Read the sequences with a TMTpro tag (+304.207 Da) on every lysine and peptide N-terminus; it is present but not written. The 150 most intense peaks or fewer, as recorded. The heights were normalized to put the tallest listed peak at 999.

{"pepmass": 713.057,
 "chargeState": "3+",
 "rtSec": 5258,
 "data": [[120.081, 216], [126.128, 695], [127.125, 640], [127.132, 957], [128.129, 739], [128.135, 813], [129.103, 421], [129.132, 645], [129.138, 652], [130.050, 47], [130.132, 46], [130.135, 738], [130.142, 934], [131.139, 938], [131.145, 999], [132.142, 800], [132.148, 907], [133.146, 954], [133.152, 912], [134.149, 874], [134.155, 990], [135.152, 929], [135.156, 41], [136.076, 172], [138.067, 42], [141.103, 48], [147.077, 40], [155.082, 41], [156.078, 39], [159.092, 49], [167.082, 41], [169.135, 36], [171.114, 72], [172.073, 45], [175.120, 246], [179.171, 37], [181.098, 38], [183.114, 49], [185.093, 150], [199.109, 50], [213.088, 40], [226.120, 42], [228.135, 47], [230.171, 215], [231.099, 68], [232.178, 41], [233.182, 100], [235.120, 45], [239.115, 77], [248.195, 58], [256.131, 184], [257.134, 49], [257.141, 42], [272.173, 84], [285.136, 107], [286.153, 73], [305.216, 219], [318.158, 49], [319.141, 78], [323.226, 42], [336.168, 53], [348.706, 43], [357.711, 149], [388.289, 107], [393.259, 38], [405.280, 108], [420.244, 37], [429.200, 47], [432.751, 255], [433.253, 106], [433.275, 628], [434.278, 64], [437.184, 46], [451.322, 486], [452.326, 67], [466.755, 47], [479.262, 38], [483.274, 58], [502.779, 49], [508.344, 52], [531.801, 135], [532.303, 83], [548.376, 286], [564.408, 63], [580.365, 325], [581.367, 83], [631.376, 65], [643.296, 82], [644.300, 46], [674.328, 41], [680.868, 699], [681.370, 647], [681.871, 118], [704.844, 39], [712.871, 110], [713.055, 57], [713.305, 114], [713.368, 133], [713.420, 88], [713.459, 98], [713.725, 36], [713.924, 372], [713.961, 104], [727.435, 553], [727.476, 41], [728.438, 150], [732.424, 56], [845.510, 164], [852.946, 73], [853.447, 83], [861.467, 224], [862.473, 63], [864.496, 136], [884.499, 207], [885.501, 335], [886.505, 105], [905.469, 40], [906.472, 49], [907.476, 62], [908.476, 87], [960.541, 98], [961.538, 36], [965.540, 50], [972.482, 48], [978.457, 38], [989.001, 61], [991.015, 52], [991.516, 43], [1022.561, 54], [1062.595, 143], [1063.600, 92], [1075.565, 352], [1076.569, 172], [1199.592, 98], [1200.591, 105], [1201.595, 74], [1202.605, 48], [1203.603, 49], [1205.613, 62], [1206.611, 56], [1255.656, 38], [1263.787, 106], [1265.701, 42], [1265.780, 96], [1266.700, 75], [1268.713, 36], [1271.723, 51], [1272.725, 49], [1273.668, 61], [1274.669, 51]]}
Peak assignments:
131.145  reporter
134.155  reporter
127.132  reporter
133.146  reporter
131.139  reporter
130.142  reporter
135.152  reporter
133.152  reporter
132.148  reporter
134.149  reporter
128.135  reporter
132.142  reporter
128.129  reporter
130.135  reporter
126.128  reporter
129.138  reporter
129.132  reporter
127.125  reporter
433.275  b1
727.435  y3
451.322  y1
1075.565  b7
580.365  y2
432.751  y4 2+
861.467  b5
305.216  whole tag
120.081  imm F
1076.569  b7 13C
728.438  y3 13C
1062.595  y6
864.496  y4
531.801  y6 2+
405.280  a1
433.253  y4 2+ 13C
960.541  b6
1063.600  y6 13C
581.367  y2 13C
532.303  y6 2+ 13C
853.447  y12 2+ 13C
643.296  internal-PTTEVD
852.946  y12 2+
452.326  y1 13C
631.376  b3
434.278  b1 13C
862.473  b5 13C
1273.668  b9
483.274  y5 2+
713.055  parent 3+
732.424  b4
336.168  internal-PTH
1274.669  b9 13C
965.540  y5
318.158  internal-PTH-H2O
429.200  internal-PTTE
130.132  reporter
644.300  internal-PTTEVD 13C
135.156  reporter
1255.656  b9-H2O
961.538  b6 13C
Leading candidate: QPTTEVDPTHFEK (confidence 0.99)
Chemical formula: C83[13C]14H151N19[15N]4O30
Calculated monoisotopic mass: 2136.1348 Da
Cleavages seen: 11 of 12
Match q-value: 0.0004
Organism: Mus musculus
Measured neutral mass: 2136.149 Da
Order not fixed by the main ion series: P2-T3

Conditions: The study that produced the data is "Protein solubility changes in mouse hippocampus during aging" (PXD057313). organism=Mus musculus. Conditions of this sample: run type: fraction series; material: hippocampus; fraction: 34. Digestion enzyme: trypsin. Tandem mass spectra were obtained on Orbitrap Exploris 480 by means of HCD fragmentation.